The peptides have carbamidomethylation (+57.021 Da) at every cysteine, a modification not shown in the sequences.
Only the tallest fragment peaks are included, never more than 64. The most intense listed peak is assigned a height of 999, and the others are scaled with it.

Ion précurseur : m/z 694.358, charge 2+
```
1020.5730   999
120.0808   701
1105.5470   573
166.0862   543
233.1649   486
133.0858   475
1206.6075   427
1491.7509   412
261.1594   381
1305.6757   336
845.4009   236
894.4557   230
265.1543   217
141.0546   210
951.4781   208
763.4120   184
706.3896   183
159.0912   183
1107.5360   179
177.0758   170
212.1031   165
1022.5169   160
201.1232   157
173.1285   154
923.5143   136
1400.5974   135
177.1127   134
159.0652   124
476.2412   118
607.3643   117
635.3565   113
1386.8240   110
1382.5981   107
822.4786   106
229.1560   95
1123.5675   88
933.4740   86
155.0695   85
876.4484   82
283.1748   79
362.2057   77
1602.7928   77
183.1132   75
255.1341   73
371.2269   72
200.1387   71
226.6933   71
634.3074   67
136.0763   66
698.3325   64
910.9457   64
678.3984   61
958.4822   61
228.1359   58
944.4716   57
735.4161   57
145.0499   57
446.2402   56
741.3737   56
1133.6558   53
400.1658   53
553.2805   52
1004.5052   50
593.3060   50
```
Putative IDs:
- FLFGGLAGMGATVF (99%)
Elemental formula: C67H98N14O16S
Explained intensity: 41%
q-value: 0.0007
Species: Homo sapiens
Precursor neutral mass: 1386.701 Da
Termini: one end was not made by the enzyme
Residues the ladder does not order: F1-L2, F3-L6
Peak assignments:
120.0808 F immonium
1105.5470 b12-18
166.0862 y1
233.1649 a2
261.1594 b2
894.4557 b9
265.1543 y2
951.4781 b10
763.4120 b8
706.3896 b7
1022.5169 b11
607.3643 a6
635.3565 b6
1123.5675 b12
933.4740 b10-18
876.4484 b9-18
678.3984 a7
228.1359 int. GGL
735.4161 a8
1004.5052 b11-18

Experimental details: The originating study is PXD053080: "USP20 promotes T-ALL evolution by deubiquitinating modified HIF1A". The biological source of the sample is Homo sapiens. The sample: material: cell lysate immunoprecipitate; genotype: USP20-Flag overexpression; treatment: control IgG pull-down. Protease for the digest: trypsin. The peptides were measured on Orbitrap Exploris 480. These are deconvoluted peaks, so an ion of higher charge, the precursor included, can appear at its 1+ m/z.